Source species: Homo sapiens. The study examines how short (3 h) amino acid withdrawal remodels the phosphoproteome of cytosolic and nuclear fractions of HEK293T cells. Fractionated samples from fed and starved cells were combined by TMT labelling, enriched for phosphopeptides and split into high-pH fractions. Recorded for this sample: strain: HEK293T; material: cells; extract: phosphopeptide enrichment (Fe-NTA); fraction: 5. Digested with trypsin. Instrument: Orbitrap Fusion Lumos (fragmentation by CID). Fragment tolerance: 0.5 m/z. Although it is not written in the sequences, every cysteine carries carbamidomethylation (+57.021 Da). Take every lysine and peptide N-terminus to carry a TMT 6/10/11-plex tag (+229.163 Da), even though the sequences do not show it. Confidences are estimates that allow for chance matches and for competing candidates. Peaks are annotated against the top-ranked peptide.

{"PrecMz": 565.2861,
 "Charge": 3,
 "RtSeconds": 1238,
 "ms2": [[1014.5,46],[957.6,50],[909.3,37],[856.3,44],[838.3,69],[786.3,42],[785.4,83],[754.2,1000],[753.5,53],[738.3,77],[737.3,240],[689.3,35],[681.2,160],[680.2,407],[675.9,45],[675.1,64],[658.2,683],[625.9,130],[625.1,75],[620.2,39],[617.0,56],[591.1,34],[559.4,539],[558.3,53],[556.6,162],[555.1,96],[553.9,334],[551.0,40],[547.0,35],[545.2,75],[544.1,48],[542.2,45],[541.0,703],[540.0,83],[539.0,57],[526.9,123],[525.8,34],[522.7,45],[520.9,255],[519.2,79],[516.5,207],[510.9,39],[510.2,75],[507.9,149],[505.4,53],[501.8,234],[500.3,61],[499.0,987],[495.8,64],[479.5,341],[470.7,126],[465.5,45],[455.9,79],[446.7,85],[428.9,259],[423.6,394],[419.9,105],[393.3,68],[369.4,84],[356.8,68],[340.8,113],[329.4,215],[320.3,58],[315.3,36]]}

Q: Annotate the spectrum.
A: [(680.2, "y6"), (340.8, "y6++"), (737.3, "y7"), (369.4, "y7++"), (838.3, "y8"), (419.9, "y8++"), (909.3, "y9"), (519.2, "y10++"), (558.3, "b3"), (785.4, "b5"), (428.9, "b6++"), (957.6, "b7"), (479.5, "b7++"), (1014.5, "b8"), (507.9, "b8++"), (556.6, "b9++"), (499.0, "b8-H2O++"), (329.4, "b4++ or y3"), (559.4, "precursor-H2O+++"), (681.2, "y6 iso1"), (738.3, "y7 iso1"), (786.3, "b5 iso1")]

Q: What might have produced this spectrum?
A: LQSVQATGPSS(ph)PGR
Posterior probability: 0.85
Other possibilities: LQSVQATGPS(ph)SPGR - 0.10
Same sequence; the site is what is uncertain.

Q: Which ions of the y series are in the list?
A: y6, y7, y8, y9 and y10.

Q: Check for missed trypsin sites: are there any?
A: No, none.